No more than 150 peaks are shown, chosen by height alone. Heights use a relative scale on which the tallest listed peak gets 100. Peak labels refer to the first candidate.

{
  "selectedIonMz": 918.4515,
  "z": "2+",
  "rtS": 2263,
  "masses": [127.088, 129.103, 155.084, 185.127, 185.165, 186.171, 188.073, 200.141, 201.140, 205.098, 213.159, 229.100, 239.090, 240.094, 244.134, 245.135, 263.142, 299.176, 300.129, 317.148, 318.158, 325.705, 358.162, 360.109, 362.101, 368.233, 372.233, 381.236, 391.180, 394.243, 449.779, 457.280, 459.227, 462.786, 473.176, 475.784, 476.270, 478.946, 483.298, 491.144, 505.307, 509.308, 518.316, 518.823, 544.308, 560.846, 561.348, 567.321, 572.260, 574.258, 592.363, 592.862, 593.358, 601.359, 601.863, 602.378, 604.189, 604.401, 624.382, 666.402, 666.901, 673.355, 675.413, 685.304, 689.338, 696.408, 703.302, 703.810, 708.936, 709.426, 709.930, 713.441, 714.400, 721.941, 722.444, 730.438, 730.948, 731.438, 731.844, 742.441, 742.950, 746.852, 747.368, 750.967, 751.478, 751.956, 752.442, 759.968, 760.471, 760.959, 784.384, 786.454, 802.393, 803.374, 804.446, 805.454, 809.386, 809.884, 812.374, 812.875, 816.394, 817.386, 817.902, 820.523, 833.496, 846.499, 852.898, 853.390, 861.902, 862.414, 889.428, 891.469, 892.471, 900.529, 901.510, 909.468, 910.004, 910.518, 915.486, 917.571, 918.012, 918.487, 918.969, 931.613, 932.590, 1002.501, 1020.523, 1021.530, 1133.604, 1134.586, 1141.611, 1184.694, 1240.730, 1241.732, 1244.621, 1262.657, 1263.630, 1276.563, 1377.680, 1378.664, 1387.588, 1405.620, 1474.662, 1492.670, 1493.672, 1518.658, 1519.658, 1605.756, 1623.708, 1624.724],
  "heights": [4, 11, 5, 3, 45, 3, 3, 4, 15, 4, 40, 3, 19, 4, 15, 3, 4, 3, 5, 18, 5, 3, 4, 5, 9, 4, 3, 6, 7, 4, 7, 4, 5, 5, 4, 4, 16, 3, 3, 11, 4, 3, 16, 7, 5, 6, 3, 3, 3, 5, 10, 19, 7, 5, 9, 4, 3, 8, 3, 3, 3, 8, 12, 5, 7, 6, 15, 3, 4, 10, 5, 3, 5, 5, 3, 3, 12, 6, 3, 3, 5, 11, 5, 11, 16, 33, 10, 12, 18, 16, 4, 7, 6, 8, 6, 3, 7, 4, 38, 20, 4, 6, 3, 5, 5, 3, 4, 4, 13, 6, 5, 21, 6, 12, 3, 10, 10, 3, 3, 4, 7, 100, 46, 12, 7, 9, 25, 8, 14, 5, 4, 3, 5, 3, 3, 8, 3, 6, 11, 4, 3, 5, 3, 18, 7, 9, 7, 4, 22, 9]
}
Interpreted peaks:
185.165: a2
186.171: a2 13C
213.159: b2
358.162: DEI internal
362.101: MDD internal
457.280: EAKK internal
459.227: b4
476.270: y4
491.144: MDDE internal
574.258: b5
675.413: y6
689.338: y12²⁺
703.302: b6
746.852: y13²⁺
803.374: y14-H2O²⁺
804.446: y7
805.454: y7 13C
809.386: b14²⁺
809.884: b14²⁺ 13C
812.374: y14²⁺
812.875: y14²⁺ 13C
816.394: b7
852.898: b15²⁺
861.902: y15²⁺
891.469: y8
892.471: y8 13C
1002.501: y9-H2O
1020.523: y9
1021.530: y9 13C
1133.604: y10
1244.621: y11-H2O
1262.657: y11
1377.680: y12
1474.662: y13-H2O
1605.756: y14-H2O
1623.708: y14
1624.724: y14 13C
Call: LVMDDEIESEAKKESL, probability 99%
PTMs: none | Monoisotopic mass: 1834.8870 Da | Precursor error: +0.8 ppm | Matched intensity: 34% | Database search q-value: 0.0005 | Source protein: Nexilin (NEXN, Q0ZGT2) | Protein positions: 227-242 | Precursor neutral mass: 1834.888 Da | Residues the ladder does not order: A11-K12, K13-E14

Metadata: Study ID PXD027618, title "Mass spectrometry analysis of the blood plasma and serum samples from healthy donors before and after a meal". The sample is from Homo sapiens. The sample: material: blood serum; clinical group: healthy; extract: endogenous peptides (below 10 kDa ultrafiltrate, C18 desalted). No protease was used to prepare these peptides. The spectra were recorded on Q Exactive HF.